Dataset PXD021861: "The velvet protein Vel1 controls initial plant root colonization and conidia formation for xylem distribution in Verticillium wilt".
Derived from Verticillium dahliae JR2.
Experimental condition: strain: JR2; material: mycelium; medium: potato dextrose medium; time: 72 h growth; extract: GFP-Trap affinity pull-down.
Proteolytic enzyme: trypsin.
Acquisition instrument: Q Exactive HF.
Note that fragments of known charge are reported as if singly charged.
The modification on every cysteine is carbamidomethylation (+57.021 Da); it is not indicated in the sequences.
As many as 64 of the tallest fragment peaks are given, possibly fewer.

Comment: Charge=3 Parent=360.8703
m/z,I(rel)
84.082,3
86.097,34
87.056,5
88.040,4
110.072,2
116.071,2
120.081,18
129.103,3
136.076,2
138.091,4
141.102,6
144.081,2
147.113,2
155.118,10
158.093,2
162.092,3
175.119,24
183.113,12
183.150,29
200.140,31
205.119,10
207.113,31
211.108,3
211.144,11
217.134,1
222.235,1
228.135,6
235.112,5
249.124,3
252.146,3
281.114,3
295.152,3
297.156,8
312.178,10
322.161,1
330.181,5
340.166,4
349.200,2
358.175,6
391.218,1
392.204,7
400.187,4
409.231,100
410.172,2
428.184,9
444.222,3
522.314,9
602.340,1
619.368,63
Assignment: NLSFPLPHR, almost certain
Mods: none | Formula: C50H77N15O12 | Monoisotopic mass: 1079.5876 Da | Matched intensity: 74% | Order not fixed by the main ion series: N1-L2, S3-F4
Explained peaks: 86.097 imm. L/I, 87.056 a1, 110.072 imm. H, 120.081 imm. F, 158.093 y1-NH3, 175.119 y1, 183.150 int PL-CO, 200.140 a2, 205.119 y3++, 211.108 b2-NH3, 211.144 int PL, 228.135 b2, 295.152 y2-NH3, 297.156 b3-H2O, 312.178 y2, 391.218 y3-H2O, 392.204 y3-NH3, 409.231 y3, 444.222 b4-H2O, 522.314 y4, 602.340 y5-NH3, 619.368 y5